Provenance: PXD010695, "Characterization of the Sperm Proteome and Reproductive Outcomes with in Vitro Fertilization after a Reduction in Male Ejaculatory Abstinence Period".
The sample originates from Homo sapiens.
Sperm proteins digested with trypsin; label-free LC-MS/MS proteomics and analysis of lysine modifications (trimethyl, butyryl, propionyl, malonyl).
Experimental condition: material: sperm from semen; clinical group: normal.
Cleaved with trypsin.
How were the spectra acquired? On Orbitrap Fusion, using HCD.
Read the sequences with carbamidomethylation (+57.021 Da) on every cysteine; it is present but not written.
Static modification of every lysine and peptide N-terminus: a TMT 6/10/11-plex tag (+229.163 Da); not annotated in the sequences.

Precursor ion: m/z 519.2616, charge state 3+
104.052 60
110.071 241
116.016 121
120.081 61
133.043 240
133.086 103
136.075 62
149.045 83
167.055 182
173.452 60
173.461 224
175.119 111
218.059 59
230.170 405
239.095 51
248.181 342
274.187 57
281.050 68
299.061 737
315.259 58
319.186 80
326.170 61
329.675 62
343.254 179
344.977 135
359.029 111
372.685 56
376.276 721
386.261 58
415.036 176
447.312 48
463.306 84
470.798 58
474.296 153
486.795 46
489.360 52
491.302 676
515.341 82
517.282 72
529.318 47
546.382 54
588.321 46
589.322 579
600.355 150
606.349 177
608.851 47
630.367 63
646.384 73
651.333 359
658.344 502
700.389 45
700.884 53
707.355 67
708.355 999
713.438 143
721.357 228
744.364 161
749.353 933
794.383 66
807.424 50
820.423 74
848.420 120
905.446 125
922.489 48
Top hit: IMDCVGCDK [secure, 99%]
Monoisotopic mass: 1554.7610 Da | Matched intensity: 53% | Observed mass: 1554.763 Da
Explained peaks: Imm-M 104.05, Imm-C(cam) 133.04, GC internal 218.06, tag ion 230.17, a1 315.26, y3++ 326.17, b1 343.25, y1 376.28, b2 474.30, y2 491.30, b3 589.32, y3 651.33, y4 708.36, a4 721.36, b4 749.35, y5 807.42, a5 820.42, b5 848.42, b6 905.45